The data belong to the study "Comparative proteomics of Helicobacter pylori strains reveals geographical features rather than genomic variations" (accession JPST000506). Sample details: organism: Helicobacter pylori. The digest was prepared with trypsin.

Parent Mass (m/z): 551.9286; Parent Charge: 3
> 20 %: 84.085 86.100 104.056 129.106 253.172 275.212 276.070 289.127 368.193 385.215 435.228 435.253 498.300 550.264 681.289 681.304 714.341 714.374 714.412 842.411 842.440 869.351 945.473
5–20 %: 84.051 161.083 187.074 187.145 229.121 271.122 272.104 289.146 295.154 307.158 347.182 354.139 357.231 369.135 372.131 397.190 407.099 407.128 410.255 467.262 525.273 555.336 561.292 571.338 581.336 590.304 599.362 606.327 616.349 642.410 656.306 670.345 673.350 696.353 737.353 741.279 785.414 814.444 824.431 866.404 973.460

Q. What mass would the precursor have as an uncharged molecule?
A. That works out to 1652.764 Da: (m/z − 1.00728) × 3.

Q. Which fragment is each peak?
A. {"y2": 275.212, "a3": 357.231, "b3-NH3": 368.193, "b3": 385.215, "b4": 498.300, "y4": 550.264, "b5-H2O": 581.336, "b5": 599.362, "b12-H2O 2+": 681.289, "y5": 681.304, "b6": 714.374, "b7": 785.414, "a8": 814.444, "b8-H2O": 824.431, "b8": 842.440, "y7": 869.351, "a9": 945.473, "b9": 973.460}

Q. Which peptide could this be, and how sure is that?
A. LRDLTDAGMMDC(cam)KK
Confidence in the match: very high
Competing matches: none found

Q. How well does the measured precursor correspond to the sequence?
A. Calculation gives m/z 551.9301, hence an error of -2.7 ppm.

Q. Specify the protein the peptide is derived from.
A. Elongation factor Ts (tsf, P55975, Helicobacter pylori), residues 12 to 25.

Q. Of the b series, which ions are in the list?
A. b3, b4, b5, b6, b7, b8 and b9.

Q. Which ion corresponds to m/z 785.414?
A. The ion b7 gives the peak at m/z 785.414; it corresponds to the first 7 residues (LRDLTDA), charge 1+.